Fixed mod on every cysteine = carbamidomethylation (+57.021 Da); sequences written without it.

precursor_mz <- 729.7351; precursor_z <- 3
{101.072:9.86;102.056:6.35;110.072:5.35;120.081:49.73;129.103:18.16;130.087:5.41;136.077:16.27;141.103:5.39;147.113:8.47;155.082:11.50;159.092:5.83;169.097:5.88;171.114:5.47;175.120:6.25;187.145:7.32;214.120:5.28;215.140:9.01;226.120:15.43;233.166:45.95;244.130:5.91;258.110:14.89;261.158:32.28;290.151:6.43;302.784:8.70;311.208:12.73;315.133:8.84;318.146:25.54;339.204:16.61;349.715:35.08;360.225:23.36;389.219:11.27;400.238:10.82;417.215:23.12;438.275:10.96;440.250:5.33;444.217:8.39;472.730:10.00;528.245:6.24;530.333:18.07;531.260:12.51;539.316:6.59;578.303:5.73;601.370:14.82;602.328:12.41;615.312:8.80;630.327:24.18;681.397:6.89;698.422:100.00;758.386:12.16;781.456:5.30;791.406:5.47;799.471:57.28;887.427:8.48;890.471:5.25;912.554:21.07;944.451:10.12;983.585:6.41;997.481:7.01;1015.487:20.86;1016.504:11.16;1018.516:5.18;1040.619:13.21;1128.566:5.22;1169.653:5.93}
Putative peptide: FLPGYVGGVQEGAITPAGIVNK
Match probability: 99%
Theoretical neutral mass: 2186.1736 Da
Bond coverage: 14 of 21
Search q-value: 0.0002
Taxon: Rattus norvegicus
Annotation:
ion	m/z
imm(Q)	101.07
imm(E)	102.06
imm(F)	120.08
y1-H2O	129.10
y1-NH3	130.09
imm(Y)	136.08
internal PA-CO	141.10
y1	147.11
internal PG	155.08
internal PA	169.10
internal GI	171.11
internal IT-CO	187.15
internal VN	214.12
internal IT	215.14
internal PAG	226.12
a2	233.17
y2-NH3	244.13
internal QE	258.11
b2	261.16
internal QEG	315.13
internal PGY	318.15
internal PAGI	339.20
y7^2+	349.72
y3	360.23
y8^2+	400.24
internal PGYV	417.22
internal PAGIV	438.28
y5	530.33
internal PGYVGG	531.26
b5	578.30
y6	601.37
y7-NH3	681.40
y7	698.42
y8-H2O	781.46
b8	791.41
y8	799.47
b9	890.47
y9	912.55
y10	983.59
y11	1040.62
y12	1169.65

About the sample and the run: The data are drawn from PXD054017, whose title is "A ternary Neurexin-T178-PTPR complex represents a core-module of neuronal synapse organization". Species listed for the study: Mus musculus and Rattus norvegicus. Digestion was done with trypsin. Fragmentation = HCD.